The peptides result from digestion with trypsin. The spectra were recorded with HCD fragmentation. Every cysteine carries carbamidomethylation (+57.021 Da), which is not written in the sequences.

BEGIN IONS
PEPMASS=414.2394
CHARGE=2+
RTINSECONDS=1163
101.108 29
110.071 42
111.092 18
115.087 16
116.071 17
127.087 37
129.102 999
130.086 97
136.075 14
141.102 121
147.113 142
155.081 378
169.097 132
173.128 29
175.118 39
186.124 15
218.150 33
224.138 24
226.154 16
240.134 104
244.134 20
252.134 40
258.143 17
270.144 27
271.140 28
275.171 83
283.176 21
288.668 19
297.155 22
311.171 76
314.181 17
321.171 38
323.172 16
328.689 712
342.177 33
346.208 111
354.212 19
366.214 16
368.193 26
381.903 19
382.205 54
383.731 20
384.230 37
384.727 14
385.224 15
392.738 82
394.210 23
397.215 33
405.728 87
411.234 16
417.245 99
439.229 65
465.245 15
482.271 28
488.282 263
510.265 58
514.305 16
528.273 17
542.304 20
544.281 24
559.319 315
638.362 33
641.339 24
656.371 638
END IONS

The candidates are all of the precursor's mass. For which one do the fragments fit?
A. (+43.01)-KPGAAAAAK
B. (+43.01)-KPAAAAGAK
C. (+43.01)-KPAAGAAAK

Answer B: (+43.01)-KPAAAAGAK. The b and y ion matches total 6 for A, 11 for B and 8 for C.

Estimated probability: 99%
Fragment matches:
- 129.102: y1-18
- 328.689: y8^2
- 656.371: y8
- 559.319: y7
- 488.282: y6
- 147.113: y1
- 169.097: internal PA
- 141.102: internal PA-28
- 346.208: y4
- 240.134: internal PAA
- 417.245: y5
- 130.086: y1-17
- 405.728: p-17^2
- 275.171: y3
- 311.171: internal PAAA
- 439.229: internal PAAAAG
- 382.205: internal PAAAA
- 252.134: b2-17
- 218.150: y2
- 101.108: Imm-K
- 482.271: b5
- 271.140: internal AAAG
- 394.210: b4-17
- 297.155: b7-17^2
- 258.143: y3-17
- 411.234: b4
- 323.172: b3-17
- 465.245: b5-17